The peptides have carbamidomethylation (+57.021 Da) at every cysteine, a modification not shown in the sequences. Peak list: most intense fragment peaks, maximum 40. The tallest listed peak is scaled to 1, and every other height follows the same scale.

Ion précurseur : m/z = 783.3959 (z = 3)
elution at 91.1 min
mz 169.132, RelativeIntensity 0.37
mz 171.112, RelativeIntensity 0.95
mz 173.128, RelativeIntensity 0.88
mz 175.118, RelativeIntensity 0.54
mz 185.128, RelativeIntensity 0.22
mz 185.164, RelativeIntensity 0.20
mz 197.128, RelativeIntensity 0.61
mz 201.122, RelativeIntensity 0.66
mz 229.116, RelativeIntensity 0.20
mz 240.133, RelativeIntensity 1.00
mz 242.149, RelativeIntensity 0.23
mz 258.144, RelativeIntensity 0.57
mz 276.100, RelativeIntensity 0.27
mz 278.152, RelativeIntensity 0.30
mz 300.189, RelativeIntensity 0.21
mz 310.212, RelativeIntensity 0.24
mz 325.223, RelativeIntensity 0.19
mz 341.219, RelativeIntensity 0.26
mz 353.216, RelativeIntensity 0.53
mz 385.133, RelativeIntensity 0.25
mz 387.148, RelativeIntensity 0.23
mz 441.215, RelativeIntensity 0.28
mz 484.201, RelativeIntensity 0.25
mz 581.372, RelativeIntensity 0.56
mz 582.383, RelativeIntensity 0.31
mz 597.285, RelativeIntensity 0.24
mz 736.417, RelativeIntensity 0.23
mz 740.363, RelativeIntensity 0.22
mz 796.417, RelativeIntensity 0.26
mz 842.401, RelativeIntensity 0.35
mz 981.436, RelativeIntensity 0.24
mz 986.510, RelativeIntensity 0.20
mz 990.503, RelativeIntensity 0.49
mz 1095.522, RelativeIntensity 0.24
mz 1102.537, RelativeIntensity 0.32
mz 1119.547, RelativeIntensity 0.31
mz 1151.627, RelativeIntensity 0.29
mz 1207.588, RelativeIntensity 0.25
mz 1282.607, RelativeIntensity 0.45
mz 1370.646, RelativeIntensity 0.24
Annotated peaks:
mz,ion
278.152,y2 +MK
441.215,y3 +Y
740.363,y6 +GEI
990.503,y8 +HL
1119.547,y9 +E
1282.607,y10 +Y
171.112,b2 +AV
258.144,b3 +S
240.133,b3-H2O
353.216,b4-H2O
300.189,internal-VSL
310.212,internal-PVI
385.133,internal-GDDP
387.148,internal-VGDD
Potential peptides:
* AVSLVGDDPVIYEHLGEIYMK	90%
Modified residues: none
Elemental formula: C107H166N24O33S
Monoisotopic mass: 2347.1770 Da
Intensity explained: 41%
Cleavages seen: 8 of 20
Precursor neutral mass: 2347.166 Da

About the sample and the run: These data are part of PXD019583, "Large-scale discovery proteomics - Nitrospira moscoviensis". The analysed material came from Nitrospira moscoviensis. The sample: run type: fraction series; strain: M-1; genome: NZ_CP011801.1; material: cells; medium: NOB mineral salts medium with nitrite; setting: membrane bioreactor, steady state; extract: soluble protein fraction, high pH reversed-phase fractionated; fraction: high pH fraction 6. Peptides were generated by digestion with trypsin. Measured on Q Exactive.